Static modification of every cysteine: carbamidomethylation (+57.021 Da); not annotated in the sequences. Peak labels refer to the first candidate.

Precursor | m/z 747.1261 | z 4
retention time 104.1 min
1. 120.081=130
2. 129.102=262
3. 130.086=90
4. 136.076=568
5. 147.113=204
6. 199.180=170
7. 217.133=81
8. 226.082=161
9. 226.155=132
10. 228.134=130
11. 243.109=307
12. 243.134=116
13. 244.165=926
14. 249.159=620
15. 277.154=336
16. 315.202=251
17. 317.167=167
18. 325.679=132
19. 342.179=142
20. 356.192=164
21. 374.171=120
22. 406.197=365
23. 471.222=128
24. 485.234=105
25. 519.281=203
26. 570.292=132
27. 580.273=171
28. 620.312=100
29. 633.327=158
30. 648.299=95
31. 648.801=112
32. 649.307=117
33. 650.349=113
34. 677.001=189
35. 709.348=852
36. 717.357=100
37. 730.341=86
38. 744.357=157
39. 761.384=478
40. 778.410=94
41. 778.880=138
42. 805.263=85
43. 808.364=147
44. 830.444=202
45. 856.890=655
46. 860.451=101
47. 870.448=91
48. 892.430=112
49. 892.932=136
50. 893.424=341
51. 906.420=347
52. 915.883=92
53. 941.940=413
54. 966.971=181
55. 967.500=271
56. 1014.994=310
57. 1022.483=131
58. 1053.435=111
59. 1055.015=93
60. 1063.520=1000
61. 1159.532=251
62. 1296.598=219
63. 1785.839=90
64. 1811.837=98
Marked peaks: imm. F = 120.081; y1-H2O = 129.102; y1-NH3 = 130.086; imm. Y = 136.076; y1 = 147.113; y2-H2O = 226.155; internal IN = 228.134; internal NQ = 243.109; internal LE = 243.134; y2 = 244.165; a2 = 249.159; b2 = 277.154; y3 = 315.202; internal NQV = 342.179; internal INQ = 356.192; internal PFE = 374.171; b3 = 406.197; internal PPFE = 471.222; internal EINQ = 485.234; b4 = 519.281; internal PPFEV = 570.292; y10 2+ = 580.273; b5 = 633.327; y11 2+ = 648.801; y11 2+ isotope = 649.307; y17 3+ = 677.001; y18 3+ = 709.348; internal PPFEVF = 717.357; b6-NH3 = 744.357; b6 = 761.384; y7 = 778.410; y13 2+ = 778.880; b7 = 860.451; y15 2+ = 892.932; y17 2+ = 1014.994; y9 = 1022.483; y18-NH3 2+ = 1055.015; y18 2+ = 1063.520; y10 = 1159.532; y11 = 1296.598
Candidate: YLEINQVPPFEVFIHHEDSYNVAPK, very high, 99%
Chemical formula: C140H201N33O40
Source protein: Midasin (LOC113494871, A0A7E5VLK3)
Taxon: Trichoplusia ni

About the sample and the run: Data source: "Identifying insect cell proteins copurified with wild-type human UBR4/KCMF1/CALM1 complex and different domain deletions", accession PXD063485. The sample derives from Trichoplusia ni. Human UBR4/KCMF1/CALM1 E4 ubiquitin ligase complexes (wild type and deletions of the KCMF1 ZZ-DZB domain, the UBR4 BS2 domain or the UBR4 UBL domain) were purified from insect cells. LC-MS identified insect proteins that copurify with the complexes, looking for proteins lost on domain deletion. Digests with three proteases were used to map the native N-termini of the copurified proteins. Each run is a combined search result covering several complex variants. Sample details: strain: High Five cells; material: purified recombinant human UBR4/KCMF1/CALM1 complex with copurified insect proteins; extract: HisTrap affinity and size-exclusion purification. Protein digestion was performed with trypsin. The instrument in this experiment was Orbitrap Exploris 480; ions were fragmented by HCD.